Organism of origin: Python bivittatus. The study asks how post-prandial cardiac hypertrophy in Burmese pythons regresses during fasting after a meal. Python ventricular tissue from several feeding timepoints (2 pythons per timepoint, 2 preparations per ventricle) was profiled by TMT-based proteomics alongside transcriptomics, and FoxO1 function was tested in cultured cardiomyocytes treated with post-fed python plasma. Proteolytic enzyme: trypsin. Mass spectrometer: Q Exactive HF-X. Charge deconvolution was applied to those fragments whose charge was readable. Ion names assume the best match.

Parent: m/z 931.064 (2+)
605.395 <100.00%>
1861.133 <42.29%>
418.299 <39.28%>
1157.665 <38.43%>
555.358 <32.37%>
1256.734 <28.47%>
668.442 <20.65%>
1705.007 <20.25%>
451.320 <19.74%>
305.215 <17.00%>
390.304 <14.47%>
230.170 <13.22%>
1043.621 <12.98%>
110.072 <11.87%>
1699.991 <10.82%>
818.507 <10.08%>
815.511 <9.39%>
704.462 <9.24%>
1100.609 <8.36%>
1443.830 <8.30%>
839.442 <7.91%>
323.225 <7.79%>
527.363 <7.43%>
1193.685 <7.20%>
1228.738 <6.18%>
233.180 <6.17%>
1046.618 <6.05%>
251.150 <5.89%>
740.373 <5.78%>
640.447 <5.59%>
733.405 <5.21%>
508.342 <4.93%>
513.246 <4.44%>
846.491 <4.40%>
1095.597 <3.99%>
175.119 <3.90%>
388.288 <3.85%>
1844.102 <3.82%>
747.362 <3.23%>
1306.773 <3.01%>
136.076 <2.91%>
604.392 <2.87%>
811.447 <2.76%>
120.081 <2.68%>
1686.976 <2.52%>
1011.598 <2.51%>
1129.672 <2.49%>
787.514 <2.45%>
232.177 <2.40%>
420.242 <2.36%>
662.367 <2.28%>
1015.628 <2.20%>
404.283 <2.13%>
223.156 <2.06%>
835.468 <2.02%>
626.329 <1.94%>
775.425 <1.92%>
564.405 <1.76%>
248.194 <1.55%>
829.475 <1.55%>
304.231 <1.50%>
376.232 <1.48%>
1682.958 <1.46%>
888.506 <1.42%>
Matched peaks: y1 (451.320); y2 (508.342); y3 (605.395); y4 (704.462); y5 (818.507); y7 (1046.618); y8 (1193.685); y9 (1306.773); y10 (1443.830); b1 (418.299); b2 (555.358); b3 (668.442); b4 (815.511); b6 (1043.621); b7 (1157.665); b8 (1256.734); a1 (390.304); a2 (527.363); a3 (640.447); a4 (787.514); a6 (1015.628); a7 (1129.672); a8 (1228.738); int(HL-28) (223.156); int(HL) (251.150); int(HLFD) (513.246); immonium H (110.072); immonium F (120.081); intact tag (305.215)
Candidate: [TMTpro]-IHLFDINVPGK[TMTpro]
Posterior probability: 99%
Mods: a TMTpro tag on the N-terminus and a TMTpro tag on K11 | Species: Python bivittatus | Observed mass: 1860.113 Da